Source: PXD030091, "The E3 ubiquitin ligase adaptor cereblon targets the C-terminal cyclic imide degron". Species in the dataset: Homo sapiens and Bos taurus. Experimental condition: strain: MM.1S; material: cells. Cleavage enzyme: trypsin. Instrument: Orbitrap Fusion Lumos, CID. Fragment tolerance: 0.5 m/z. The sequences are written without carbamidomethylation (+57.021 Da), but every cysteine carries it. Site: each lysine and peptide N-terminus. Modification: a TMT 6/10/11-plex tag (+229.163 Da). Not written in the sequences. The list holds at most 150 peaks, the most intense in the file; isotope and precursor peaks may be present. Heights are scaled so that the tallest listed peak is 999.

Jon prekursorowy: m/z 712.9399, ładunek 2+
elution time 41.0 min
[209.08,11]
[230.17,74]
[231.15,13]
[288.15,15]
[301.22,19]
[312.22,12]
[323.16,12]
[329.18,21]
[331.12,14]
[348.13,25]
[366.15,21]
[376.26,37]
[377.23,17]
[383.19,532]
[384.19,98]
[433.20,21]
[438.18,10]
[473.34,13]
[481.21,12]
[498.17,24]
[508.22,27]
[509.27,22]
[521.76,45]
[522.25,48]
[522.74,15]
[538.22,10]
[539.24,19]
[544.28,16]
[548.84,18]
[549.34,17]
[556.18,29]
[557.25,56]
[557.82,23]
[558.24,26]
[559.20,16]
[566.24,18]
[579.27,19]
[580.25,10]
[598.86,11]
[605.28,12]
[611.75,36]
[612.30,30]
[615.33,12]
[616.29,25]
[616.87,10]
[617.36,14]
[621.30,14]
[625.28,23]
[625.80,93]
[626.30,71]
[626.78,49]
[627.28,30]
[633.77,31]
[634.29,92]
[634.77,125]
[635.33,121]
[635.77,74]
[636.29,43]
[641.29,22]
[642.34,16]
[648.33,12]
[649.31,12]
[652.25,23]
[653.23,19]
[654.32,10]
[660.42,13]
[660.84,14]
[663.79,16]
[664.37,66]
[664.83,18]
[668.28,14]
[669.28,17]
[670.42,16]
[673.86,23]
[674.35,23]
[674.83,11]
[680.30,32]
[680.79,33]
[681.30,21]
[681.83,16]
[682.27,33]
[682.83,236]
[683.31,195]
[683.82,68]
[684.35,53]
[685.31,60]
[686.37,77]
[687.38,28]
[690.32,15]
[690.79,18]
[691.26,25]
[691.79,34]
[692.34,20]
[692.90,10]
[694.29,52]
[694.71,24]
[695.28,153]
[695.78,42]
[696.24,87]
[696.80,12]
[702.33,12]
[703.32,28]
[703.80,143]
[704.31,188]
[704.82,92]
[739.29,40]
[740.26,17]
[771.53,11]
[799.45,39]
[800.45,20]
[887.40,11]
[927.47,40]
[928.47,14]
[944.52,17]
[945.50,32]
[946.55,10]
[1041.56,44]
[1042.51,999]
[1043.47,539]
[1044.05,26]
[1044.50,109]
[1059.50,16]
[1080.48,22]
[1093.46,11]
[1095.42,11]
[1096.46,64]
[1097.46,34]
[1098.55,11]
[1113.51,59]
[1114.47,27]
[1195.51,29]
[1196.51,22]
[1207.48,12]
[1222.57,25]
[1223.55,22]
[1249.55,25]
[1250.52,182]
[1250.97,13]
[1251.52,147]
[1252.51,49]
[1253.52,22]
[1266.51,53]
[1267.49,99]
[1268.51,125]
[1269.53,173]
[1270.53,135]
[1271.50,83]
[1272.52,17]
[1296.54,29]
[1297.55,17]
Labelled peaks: 329.18 b1, 366.15 y3-NH3, 383.19 y3, 384.19 y3 13C, 498.17 y4, 625.80 b7^2, 686.37 b2, 687.38 b2 13C, 703.80 precursor-H2O^2, 739.29 y6, 740.26 y6 13C, 799.45 b3, 800.45 b3 13C, 927.47 b4, 928.47 b4 13C, 1042.51 b5, 1043.47 b5 13C, 1113.51 b6, 1114.47 b6 13C, 1250.52 b7
Match: VKIQDAHR
Match probability: 99%
Modifications: only the fixed ones; Molecular formula: C57[13C]8H111N17[15N]2O16; Explained intensity: 38%; Backbone bonds with an ion: 7 of 7; Precursor neutral mass: 1423.865 Da; Residues whose order the peaks leave open: none